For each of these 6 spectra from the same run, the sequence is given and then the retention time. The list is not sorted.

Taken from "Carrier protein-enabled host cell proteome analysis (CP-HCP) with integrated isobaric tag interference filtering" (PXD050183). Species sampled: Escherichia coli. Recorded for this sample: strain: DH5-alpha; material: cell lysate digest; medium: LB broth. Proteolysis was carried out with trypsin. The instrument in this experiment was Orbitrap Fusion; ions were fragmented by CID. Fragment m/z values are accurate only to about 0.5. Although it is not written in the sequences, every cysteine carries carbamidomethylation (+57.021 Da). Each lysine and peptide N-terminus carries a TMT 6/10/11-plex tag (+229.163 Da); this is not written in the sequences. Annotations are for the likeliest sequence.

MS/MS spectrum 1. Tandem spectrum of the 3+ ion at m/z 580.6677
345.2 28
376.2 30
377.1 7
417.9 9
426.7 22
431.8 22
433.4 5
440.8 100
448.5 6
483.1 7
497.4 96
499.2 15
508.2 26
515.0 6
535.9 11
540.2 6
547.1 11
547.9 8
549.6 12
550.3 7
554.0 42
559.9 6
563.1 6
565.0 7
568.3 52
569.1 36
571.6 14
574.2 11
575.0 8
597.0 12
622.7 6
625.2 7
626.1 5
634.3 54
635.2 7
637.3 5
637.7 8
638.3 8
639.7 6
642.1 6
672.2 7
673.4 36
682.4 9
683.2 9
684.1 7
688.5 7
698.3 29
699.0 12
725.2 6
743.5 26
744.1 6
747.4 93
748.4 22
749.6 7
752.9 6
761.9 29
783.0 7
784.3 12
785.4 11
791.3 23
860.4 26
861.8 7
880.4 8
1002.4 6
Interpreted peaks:
| m/z | ion |
|---|---|
| 345.2 | y3 +LGR |
| 547.1 | y5 +SD |
| 634.3 | y6 +S |
| 747.4 | y7 +I |
| 860.4 | y8 +I |
| 499.2 | y9++ +H |
| 743.5 | b5 |
| 880.4 | b6 +H |
| 440.8 | b6++ |
| 497.4 | b7++ +I |
| 554.0 | b8++ +I |
| 698.3 | b11++ +SSD |
| 682.4 | y13-H2O++ |
| 635.2 | y6 M+1 |
| 748.4 | y7 M+1 |
Plausible peptides: {"ELGITHIISSDLGR": "very high"}
Retention time: 58.2 min

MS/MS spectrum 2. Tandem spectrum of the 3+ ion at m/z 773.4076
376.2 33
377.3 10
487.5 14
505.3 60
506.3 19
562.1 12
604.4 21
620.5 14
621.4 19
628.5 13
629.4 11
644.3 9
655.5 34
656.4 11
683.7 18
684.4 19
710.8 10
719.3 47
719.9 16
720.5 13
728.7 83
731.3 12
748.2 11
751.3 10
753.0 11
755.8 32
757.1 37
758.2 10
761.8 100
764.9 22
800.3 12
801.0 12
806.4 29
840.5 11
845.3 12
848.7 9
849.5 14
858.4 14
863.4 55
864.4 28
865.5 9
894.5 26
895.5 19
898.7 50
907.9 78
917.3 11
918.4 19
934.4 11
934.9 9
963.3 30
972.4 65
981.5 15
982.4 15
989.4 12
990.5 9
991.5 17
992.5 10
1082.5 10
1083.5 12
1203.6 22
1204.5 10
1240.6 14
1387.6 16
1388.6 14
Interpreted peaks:
| m/z | ion |
|---|---|
| 376.2 | y1 +K |
| 505.3 | y2 +E |
| 604.4 | y3 +V |
| 719.3 | y4 +D |
| 806.4 | y5 +S |
| 863.4 | y6 +G |
| 934.4 | y7 +A |
| 991.5 | y8 +G |
| 644.3 | b4 |
| 731.3 | b5 +S |
| 981.5 | b7 +YS |
| 1082.5 | b8 +T |
| 1240.6 | b10 +GT |
| 728.7 | b13++ +SGA |
| 757.1 | b14++ +G |
| 800.3 | b15++ +S |
| 907.9 | b17++ +DV |
| 972.4 | b18++ +E |
| 655.5 | b11-H2O++ |
| 898.7 | b17-H2O++ |
| 894.5 | b6 or y16++ |
| 377.3 | y1 M+1 |
| 506.3 | y2 M+1 |
| 864.4 | y6 M+1 |
| 992.5 | y8 M+1 |
Plausible peptides: {"VAMLSYSTGTSGAGSDVEK": "very high"}
Retention time: 33.3 min

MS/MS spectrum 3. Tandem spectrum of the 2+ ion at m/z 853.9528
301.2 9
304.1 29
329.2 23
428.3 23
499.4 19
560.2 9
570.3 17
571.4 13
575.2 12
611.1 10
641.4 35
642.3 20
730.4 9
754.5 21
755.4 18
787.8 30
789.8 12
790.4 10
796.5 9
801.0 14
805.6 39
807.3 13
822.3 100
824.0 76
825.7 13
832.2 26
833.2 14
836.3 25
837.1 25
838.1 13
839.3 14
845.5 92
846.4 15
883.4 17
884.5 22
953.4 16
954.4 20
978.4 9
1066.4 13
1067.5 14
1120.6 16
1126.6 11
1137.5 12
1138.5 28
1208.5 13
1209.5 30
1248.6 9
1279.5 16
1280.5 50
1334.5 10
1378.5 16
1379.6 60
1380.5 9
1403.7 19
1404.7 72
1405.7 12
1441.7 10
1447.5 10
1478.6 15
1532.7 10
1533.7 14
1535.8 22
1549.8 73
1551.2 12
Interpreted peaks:
| m/z | ion |
|---|---|
| 304.1 | y2 +ER |
| 953.4 | y7 |
| 1066.4 | y8 +I |
| 1137.5 | y9 +A |
| 1208.5 | y10 +A |
| 1279.5 | y11 +A |
| 1378.5 | y12 +V |
| 329.2 | b1 +V |
| 428.3 | b2 +V |
| 499.4 | b3 +A |
| 570.3 | b4 +A |
| 641.4 | b5 +A |
| 754.5 | b6 +I |
| 883.4 | b7 +E |
| 1403.7 | b11 |
| 1532.7 | b12 +E |
| 807.3 | y6-NH3 |
| 301.2 | a1 |
Plausible peptides: {"VVAAAIEQNYDER": "very high"}
Retention time: 20.3 min

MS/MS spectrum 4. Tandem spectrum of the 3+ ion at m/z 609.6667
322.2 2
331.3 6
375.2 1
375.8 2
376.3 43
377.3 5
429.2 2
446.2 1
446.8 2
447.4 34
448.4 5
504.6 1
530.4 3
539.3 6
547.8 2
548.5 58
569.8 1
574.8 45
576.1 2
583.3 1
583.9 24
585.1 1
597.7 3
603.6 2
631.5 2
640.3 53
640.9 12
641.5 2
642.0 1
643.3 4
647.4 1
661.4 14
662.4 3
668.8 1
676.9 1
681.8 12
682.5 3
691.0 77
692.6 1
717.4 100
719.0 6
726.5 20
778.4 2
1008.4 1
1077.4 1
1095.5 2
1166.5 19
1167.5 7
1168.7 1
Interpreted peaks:
| m/z | ion |
|---|---|
| 376.3 | y1 +K |
| 447.4 | y2 +A |
| 661.4 | y4 +IT |
| 331.3 | y4++ |
| 1166.5 | b9 |
| 583.9 | b9++ |
| 640.3 | b10++ +I |
| 691.0 | b11++ +T |
| 726.5 | b12++ +A |
| 530.4 | y3-H2O |
| 539.3 | b8-H2O++ |
| 574.8 | b9-H2O++ |
| 681.8 | b11-H2O++ |
| 717.4 | b12-H2O++ |
| 548.5 | y3 or b8++ |
| 377.3 | y1 M+1 |
| 448.4 | y2 M+1 |
| 662.4 | y4 M+1 |
| 1167.5 | b9 M+1 |
Plausible peptides: {"VGNFMDDSAITAK": "very high"}
Retention time: 49.7 min

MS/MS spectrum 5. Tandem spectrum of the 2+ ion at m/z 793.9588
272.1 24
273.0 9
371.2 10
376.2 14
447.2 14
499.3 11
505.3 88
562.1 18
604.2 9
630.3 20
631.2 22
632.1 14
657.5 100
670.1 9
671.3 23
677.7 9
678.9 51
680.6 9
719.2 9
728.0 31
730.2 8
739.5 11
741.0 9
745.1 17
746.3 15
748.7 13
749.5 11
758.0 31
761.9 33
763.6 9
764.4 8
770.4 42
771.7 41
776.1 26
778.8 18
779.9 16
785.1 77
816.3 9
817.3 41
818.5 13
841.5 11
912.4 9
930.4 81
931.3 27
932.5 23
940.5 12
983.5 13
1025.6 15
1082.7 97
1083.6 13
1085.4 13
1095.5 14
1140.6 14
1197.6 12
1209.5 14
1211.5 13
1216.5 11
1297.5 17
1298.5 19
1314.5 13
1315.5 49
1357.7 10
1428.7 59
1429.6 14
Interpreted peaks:
| m/z | ion |
|---|---|
| 376.2 | y1 +K |
| 447.2 | y2 +A |
| 657.5 | y4 +PL |
| 770.4 | y5 +L |
| 841.5 | y6 +A |
| 1025.6 | y8 +PS |
| 1082.7 | y9 +G |
| 1197.6 | y10 +D |
| 505.3 | b2 +CD |
| 562.1 | b3 +G |
| 817.3 | b6 +PSA |
| 930.4 | b7 +L |
| 1140.6 | b9 +PL |
| 1211.5 | b10 +A |
| 912.4 | b7-H2O |
| 631.2 | a4 |
| 785.1 | precursor-H2O++ |
| 818.5 | b6 M+1 |
| 931.3 | b7 M+1 |
| 1083.6 | y9 M+1 |
Plausible peptides: {"CDGPSALPLAK": "very high"}
Retention time: 25.6 min

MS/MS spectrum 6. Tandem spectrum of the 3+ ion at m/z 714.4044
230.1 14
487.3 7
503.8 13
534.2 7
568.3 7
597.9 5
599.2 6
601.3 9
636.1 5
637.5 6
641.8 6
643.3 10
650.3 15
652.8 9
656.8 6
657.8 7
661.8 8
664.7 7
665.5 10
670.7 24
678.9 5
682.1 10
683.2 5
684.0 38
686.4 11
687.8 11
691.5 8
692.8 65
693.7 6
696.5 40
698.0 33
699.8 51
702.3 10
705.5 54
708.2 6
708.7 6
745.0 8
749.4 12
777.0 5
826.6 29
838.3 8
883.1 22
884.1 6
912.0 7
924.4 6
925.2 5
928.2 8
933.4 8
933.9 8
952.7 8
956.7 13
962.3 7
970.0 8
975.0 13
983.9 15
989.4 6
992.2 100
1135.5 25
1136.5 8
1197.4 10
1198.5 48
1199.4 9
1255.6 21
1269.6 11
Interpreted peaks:
| m/z | ion |
|---|---|
| 838.3 | y7 |
| 1135.5 | y10 +PSL |
| 568.3 | y10++ |
| 696.5 | y12++ +TR |
| 928.2 | y16++ |
| 487.3 | b3 +GSL |
| 650.3 | b4 +Y |
| 749.4 | b5 +V |
| 503.8 | b7++ +TR |
| 652.8 | b10++ +PSL |
| 745.0 | b12++ +QG |
| 826.6 | b13++ +Y |
| 883.1 | b14++ +I |
| 983.9 | b16++ +TT |
| 637.5 | y11-H2O++ |
| 687.8 | y12-H2O++ |
| 989.4 | b7-NH3 |
| 643.3 | b10-H2O++ |
| 975.0 | b16-H2O++ |
| 708.7 | precursor-H2O+++ |
| 1136.5 | y10 M+1 |
Plausible peptides: {"GSLYVTRPSLQGYITTR": "very high"}
Retention time: 33.6 min